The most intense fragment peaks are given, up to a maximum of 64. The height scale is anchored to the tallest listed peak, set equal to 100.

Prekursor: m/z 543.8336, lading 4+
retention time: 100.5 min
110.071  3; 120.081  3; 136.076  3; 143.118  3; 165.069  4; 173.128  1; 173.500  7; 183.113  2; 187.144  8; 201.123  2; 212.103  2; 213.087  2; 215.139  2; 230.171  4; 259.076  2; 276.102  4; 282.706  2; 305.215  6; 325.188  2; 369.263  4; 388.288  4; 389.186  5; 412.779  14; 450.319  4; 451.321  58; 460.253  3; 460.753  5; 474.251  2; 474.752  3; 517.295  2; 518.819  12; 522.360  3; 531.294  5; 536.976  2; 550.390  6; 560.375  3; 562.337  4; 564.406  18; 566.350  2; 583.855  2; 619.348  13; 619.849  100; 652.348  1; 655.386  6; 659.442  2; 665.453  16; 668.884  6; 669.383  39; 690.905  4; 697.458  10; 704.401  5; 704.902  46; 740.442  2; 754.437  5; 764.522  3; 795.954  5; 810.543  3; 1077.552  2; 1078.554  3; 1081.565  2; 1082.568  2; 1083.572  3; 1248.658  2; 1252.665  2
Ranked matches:
1. [+304.2071]-K[+304.2071]SPDSDVAVTLK[+304.2071] (very high)
PTMs: a TMTpro tag on the N-terminus, a TMTpro tag on K1 and a TMTpro tag on K12
Calculated monoisotopic mass: 2171.2983 Da
Cleavages seen: 10 of 11
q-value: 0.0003
Protein: Eukaryotic translation initiation factor 5B (Eif5b, Q05D44)
Location: 762-773
Taxon: Mus musculus
Neutral mass: 2171.305 Da
Order not fixed by the main ion series: P3-D4
What each peak is:
110.071  3 = ?; 120.081  3 = ?; 136.076  3 = ?; 143.118  3 = ?; 165.069  4 = ?; 173.128  1 = internal VT-CO; 173.500  7 = ?; 183.113  2 = internal VT-H2O; 187.144  8 = internal TL-CO; 201.123  2 = internal VT; 212.103  2 = ?; 213.087  2 = internal PD; 215.139  2 = internal TL; 230.171  4 = ?; 259.076  2 = ?; 276.102  4 = ?; 282.706  2 = y2 2+; 305.215  6 = cleaved tag; 325.188  2 = ?; 369.263  4 = b1 2+; 388.288  4 = ?; 389.186  5 = ?; 412.779  14 = b2 2+; 450.319  4 = ?; 451.321  58 = y1; 460.253  3 = ?; 460.753  5 = ?; 474.251  2 = ?; 474.752  3 = ?; 517.295  2 = ?; 518.819  12 = b4 2+; 522.360  3 = ?; 531.294  5 = ?; 536.976  2 = ?; 550.390  6 = ?; 560.375  3 = ?; 562.337  4 = b5 2+; 564.406  18 = y2; 566.350  2 = ?; 583.855  2 = ?; 619.348  13 = ?; 619.849  100 = b6 2+; 652.348  1 = ?; 655.386  6 = ?; 659.442  2 = ?; 665.453  16 = y3; 668.884  6 = ?; 669.383  39 = b7 2+; 690.905  4 = ?; 697.458  10 = ?; 704.401  5 = ?; 704.902  46 = b8 2+; 740.442  2 = ?; 754.437  5 = b9 2+; 764.522  3 = y4; 795.954  5 = b10-H2O 2+; 810.543  3 = ?; 1077.552  2 = ?; 1078.554  3 = ?; 1081.565  2 = ?; 1082.568  2 = ?; 1083.572  3 = ?; 1248.658  2 = ?; 1252.665  2 = ?

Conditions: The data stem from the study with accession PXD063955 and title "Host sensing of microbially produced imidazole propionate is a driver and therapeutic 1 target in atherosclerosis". Organism: Mus musculus. The peptides come from proteins digested with trypsin. Note that the data were acquired on Orbitrap Fusion with HCD fragmentation.